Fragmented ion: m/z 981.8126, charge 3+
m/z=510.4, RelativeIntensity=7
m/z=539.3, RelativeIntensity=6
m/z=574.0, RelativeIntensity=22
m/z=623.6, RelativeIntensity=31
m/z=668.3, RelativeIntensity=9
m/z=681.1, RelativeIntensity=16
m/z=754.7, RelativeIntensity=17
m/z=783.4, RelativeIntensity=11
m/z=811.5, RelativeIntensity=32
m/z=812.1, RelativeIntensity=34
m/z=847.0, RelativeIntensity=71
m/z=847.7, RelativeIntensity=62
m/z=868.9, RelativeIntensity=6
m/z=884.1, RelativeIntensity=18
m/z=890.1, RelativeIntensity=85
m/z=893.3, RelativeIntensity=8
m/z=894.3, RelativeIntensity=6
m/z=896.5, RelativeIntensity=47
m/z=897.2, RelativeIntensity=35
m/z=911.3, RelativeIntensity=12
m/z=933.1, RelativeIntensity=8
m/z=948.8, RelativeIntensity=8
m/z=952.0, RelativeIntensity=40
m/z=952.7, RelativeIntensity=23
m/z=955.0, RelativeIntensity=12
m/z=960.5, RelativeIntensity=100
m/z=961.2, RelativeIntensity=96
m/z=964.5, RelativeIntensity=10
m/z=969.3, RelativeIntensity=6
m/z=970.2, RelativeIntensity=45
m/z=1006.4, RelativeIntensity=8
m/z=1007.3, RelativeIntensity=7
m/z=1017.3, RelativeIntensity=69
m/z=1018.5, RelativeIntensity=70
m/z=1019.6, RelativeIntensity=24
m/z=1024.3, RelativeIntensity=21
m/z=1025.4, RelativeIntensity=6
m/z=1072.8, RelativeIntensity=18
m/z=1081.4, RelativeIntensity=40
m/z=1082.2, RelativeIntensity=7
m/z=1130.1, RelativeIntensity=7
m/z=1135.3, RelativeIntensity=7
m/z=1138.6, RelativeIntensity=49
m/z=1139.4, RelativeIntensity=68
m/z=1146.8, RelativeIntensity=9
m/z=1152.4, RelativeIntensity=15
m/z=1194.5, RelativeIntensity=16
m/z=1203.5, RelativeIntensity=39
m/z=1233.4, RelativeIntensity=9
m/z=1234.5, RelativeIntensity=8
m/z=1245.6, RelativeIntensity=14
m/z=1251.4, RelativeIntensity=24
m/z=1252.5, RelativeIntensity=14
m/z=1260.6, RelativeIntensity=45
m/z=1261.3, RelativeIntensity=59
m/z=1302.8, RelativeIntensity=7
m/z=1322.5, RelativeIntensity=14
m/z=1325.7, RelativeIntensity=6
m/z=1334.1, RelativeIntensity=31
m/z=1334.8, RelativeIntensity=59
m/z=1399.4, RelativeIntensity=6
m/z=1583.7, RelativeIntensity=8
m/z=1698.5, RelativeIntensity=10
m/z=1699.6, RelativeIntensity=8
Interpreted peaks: {"539.3": "b4", "574.0": "y11^2+", "623.6": "y12^2+ or y5", "668.3": "b5", "681.1": "y13^2+", "754.7": "y14^2+", "783.4": "b6 or b13-H2O^2+", "811.5": "y15^2+", "847.0": "y16^2+", "893.3": "b7-H2O", "896.5": "y17^2+", "911.3": "b7", "933.1": "y25^3+", "960.5": "y18^2+", "1006.4": "b8-H2O", "1017.3": "y19^2+", "1018.5": "y10", "1019.6": "y10 13C", "1024.3": "b8", "1025.4": "b8 13C", "1081.4": "y20^2+", "1135.3": "b9-NH3", "1138.6": "y21^2+", "1146.8": "y11", "1152.4": "b9", "1194.5": "y22-H2O^2+ or y22-NH3^2+", "1203.5": "y22^2+", "1233.4": "b10-H2O", "1245.6": "y12", "1251.4": "b10", "1252.5": "b10 13C", "1260.6": "y23^2+", "1261.3": "b23^2+", "1322.5": "b11", "1334.1": "y24^2+", "1334.8": "b24^2+", "1399.4": "b25^2+", "1583.7": "b13", "1698.5": "b14", "1699.6": "b14 13C"}
First choice: FEM[Oxidation]DEDQIQVANFDVKPGGALLSFEK
Estimated confidence: 99%
Theoretical neutral mass: 2942.4008 Da | Error: +5.2 ppm | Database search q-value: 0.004 | Protein match: Myeloid-derived growth factor (A0A8W8HNQ8) | Position in protein: 17-42 | Taxon: Magallana gigas | Observed mass: 2942.416 Da

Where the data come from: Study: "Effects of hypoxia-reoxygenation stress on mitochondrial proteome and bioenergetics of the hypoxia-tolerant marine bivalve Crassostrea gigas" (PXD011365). Origin (species): Magallana gigas. Recorded for this sample: material: gill mitochondria. Protease: trypsin. Fragmentation was done with CID. Fragments were measured at unit resolution, so match them within 0.5 m/z.